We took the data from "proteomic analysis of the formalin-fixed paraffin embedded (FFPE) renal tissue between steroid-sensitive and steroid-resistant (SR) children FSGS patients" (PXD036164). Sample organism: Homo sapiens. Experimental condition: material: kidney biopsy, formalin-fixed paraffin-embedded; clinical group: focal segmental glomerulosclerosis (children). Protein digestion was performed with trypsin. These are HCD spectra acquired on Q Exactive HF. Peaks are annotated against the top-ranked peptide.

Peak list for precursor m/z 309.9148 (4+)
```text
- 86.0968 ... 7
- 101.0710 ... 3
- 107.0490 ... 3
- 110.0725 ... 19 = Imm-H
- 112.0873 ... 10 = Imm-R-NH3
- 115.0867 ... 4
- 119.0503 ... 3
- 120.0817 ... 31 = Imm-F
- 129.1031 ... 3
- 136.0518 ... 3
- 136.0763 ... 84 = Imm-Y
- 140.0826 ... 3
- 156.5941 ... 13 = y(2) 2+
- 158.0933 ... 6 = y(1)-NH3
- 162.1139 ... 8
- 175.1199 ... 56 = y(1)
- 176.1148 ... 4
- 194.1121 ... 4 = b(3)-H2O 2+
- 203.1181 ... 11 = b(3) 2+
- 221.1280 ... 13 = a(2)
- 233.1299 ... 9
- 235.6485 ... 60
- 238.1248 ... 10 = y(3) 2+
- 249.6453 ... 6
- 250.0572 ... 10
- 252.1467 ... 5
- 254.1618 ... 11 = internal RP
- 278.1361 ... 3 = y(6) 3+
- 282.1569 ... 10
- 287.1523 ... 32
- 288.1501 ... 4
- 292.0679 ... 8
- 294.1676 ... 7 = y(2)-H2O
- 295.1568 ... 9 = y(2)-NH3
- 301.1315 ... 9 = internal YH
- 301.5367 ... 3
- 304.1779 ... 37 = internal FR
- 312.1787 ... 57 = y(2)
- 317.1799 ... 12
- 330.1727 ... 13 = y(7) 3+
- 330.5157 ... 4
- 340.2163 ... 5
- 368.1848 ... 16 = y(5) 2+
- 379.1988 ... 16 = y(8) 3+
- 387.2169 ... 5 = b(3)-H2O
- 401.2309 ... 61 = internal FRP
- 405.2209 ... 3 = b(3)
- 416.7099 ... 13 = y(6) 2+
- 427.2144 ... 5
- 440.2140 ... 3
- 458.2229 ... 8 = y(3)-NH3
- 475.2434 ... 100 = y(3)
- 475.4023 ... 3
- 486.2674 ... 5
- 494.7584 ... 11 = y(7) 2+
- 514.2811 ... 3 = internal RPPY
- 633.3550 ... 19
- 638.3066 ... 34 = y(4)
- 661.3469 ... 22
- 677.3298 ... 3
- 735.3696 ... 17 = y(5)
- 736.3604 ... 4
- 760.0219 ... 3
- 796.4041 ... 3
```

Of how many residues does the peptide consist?
9 residues in total.

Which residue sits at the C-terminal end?
R (arginine).

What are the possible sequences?
TFRPPYYHR
Posterior probability: 0.99
Alternative assignments: none

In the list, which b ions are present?
b3.

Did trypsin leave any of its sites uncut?
No.

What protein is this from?
Homogentisate 1,2-dioxygenase (HGD, Q93099), residues 328 to 336.

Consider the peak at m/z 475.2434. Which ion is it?
m/z 475.2434 is assigned as y(3), that is, the last 3 residues (YHR), charge 1+.